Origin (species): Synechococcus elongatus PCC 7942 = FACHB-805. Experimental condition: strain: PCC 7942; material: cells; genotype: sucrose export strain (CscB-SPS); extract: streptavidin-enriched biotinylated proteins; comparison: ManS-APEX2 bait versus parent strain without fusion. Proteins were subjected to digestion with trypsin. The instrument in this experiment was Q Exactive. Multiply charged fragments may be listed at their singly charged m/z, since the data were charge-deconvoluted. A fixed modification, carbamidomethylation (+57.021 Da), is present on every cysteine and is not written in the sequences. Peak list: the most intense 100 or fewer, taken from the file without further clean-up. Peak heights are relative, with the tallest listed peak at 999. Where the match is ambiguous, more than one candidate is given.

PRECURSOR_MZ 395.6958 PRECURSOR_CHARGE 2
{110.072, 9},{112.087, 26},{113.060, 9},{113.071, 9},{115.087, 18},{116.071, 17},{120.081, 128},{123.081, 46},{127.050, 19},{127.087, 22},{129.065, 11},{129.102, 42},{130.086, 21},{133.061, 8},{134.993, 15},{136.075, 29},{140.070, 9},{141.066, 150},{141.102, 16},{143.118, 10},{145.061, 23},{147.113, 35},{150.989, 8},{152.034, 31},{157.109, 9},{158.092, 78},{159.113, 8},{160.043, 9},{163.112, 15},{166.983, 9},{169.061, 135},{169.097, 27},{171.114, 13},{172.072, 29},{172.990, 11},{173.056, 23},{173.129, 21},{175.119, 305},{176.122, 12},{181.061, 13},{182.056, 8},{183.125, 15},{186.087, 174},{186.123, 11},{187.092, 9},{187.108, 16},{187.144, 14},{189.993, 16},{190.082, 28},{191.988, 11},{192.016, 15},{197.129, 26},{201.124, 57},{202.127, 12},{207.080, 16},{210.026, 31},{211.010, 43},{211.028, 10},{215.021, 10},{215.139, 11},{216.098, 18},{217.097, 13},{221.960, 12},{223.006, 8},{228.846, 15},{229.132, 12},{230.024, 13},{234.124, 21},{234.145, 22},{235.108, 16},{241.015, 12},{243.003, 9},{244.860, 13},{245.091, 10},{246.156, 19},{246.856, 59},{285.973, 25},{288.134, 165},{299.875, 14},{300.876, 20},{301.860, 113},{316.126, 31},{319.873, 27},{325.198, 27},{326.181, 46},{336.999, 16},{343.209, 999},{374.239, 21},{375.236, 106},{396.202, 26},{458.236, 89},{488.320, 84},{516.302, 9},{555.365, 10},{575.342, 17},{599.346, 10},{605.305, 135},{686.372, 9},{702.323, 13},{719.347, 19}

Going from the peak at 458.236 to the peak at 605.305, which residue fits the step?
The residue mass of phenylalanine (F) is 147.068, which matches the gap of 147.069.

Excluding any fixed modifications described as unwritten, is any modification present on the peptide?
Modifications to report: none.

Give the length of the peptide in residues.
The peptide is 7 residues long.

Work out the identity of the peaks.
ion	m/z
y1 +R	175.119
y2 +A	246.156
y3 +P	343.209
y4 +D	458.236
y5 +F	605.305
y6 +N	719.347
b2 +AN	186.087
y1-H2O	157.109
y2-NH3	229.132
y3-H2O	325.198
y3-NH3	326.181
y6-NH3	702.323
b2-NH3	169.061
b3-NH3	316.126
a2	158.092
int PA-CO	141.102
int PA	169.097
immonium R-NH3	112.087
immonium F	120.081
y1 isotope	176.122
b2 isotope	187.092

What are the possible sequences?
ANFDPAR - firm

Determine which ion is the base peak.
m/z 343.209 = y3; the last 3 residues (PAR), charge 1+.